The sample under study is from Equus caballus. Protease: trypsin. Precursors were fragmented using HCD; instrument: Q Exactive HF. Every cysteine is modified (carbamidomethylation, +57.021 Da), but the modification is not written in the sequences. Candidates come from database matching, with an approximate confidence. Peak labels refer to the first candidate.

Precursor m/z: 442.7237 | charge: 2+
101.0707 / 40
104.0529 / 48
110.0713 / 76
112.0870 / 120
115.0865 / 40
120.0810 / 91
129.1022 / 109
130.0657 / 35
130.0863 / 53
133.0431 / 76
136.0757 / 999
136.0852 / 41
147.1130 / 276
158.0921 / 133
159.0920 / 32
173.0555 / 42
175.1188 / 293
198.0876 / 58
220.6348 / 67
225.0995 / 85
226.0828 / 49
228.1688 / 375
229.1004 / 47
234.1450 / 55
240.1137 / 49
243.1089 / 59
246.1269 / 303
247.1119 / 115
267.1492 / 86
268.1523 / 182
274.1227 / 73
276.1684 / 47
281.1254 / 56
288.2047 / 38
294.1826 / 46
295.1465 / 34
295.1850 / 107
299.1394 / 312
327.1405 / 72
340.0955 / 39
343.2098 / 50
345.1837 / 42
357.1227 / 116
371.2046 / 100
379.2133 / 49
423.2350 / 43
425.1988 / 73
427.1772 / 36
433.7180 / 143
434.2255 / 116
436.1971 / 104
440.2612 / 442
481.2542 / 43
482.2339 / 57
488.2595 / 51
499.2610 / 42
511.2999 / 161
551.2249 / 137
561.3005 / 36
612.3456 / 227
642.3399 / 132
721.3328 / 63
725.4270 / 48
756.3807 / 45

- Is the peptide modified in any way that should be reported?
  Negative.

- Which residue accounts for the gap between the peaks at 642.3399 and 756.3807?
  Gap of 114.0408 observed, consistent with residue mass 114.0429 for asparagine (N).

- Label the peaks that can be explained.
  {"175.1188": "y1 +R", "343.2098": "y3 +PA", "440.2612": "y4 +P", "220.6348": "y4++", "511.2999": "y5 +A", "642.3399": "y6 +M", "756.3807": "y7 +N", "243.1089": "b2 +QN", "158.0921": "y1-NH3", "423.2350": "y4-NH3", "225.0995": "b2-H2O", "226.0828": "b2-NH3", "357.1227": "b3-NH3", "427.1772": "b4-H2O", "101.0707": "a1", "433.7180": "parent-H2O++", "104.0529": "immonium M", "112.0870": "immonium R-NH3"}

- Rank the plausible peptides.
  QNMAPPAR
Conf.: secure
Likely co-fragmented peptide: CLLQHSK, charge 2, m/z 443.23; its peaks: y1 147.1130, y2 234.1450, b2 274.1227, y3 371.2046, y4 499.2610, y5 612.3456, y6 725.4270